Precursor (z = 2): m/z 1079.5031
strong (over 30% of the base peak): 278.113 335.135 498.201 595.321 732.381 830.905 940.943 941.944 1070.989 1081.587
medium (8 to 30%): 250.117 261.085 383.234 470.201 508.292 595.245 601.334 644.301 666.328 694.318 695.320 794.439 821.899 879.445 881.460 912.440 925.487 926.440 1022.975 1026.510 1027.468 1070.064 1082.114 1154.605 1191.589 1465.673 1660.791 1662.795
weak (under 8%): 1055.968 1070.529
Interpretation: NYGYQ[Deamidated]VGSVYFFHSLGYR - 0.80
Labelled peaks: y4 at 508.292, y5 at 595.321, y6 at 732.381, y7 at 879.445, y8 at 1026.510, y14 at 1660.791, y14^2+ at 830.905, y15^2+ at 912.440, y16^2+ at 940.943, b2 at 278.113, b3 at 335.135, b4 at 498.201, y14-18^2+ at 821.899, b2-17 at 261.085, a2 at 250.117, a4 at 470.201, prec-17^2+ at 1070.989

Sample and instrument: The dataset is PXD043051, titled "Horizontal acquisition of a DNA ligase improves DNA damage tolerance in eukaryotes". The sample originates from Adineta vaga. Protease for the digest: trypsin. Data acquired on timsTOF Pro.